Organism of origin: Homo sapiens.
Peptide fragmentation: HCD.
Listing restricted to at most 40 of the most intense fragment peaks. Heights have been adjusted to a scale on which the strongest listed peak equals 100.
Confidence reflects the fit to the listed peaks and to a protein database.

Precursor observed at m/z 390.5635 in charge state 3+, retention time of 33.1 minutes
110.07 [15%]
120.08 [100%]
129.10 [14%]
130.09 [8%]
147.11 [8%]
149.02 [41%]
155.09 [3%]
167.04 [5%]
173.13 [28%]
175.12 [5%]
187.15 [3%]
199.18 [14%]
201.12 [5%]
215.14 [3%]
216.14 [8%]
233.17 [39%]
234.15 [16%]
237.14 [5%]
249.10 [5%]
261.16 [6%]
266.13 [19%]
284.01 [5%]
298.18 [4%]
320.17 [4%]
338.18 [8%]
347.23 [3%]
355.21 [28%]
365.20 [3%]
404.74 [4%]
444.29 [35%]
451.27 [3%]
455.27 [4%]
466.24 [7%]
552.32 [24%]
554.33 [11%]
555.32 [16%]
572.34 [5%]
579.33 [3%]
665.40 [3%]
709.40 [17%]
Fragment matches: 147.11 [y1 +K], 234.15 [y2 +S], 347.23 [y3 +L], 444.29 [y4 +P], 572.34 [y5 +Q], 709.40 [y6 +H], 355.21 [y6(2+)], 404.74 [y7(2+) +V], 455.27 [y8(2+) +T], 261.16 [b2 +FL], 129.10 [y1-H2O], 130.09 [y1-NH3], 216.14 [y2-H2O], 554.33 [y5-H2O], 555.32 [y5-NH3], 233.17 [a2], 173.13 [int TV-CO], 187.15 [int LT-CO], 201.12 [int TV], 215.14 [int LT], 237.14 [int VH], 266.13 [int HQ], 298.18 [int PLS], 320.17 [int TVH-H2O], 338.18 [int TVH], 365.20 [int VHQ], 451.27 [int LTVH], 466.24 [int TVHQ], 110.07 [immonium H], 120.08 [immonium F]
Matches:
- FLTVHQPLSK	0.99
Modified residues: none | Elemental formula: C55H88N14O14 | Theoretical neutral mass: 1168.6604 Da | Precursor error: +7.0 ppm | Bonds covered: 8 of 9 | Species: Homo sapiens | Measured neutral mass: 1168.669 Da | Order taken from the database: F1-L2